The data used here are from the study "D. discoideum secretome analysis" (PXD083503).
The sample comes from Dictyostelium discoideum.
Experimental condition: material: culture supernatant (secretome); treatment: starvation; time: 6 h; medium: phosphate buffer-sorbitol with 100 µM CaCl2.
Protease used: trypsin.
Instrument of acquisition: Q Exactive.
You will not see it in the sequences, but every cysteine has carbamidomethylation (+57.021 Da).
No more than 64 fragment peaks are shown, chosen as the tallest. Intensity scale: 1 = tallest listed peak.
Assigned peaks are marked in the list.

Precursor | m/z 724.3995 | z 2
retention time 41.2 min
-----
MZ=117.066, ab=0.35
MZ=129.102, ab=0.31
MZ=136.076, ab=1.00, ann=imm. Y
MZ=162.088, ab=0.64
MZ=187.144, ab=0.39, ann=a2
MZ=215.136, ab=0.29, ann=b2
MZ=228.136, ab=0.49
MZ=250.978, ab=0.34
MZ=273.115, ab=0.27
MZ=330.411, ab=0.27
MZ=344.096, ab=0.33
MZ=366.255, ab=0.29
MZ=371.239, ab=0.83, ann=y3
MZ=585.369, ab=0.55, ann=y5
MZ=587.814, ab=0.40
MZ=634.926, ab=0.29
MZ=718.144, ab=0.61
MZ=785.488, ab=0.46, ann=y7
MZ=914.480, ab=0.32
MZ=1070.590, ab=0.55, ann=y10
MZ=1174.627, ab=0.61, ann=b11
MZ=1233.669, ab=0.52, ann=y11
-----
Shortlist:
1. LTYNGNSITLPVR, probability 99%
Elemental formula: C64H106N18O20
Intensity explained: 52%
Precursor neutral mass: 1446.784 Da
Order taken from the database: L1-T2, N4-N6, S7-I8, T9-L10, V12-R13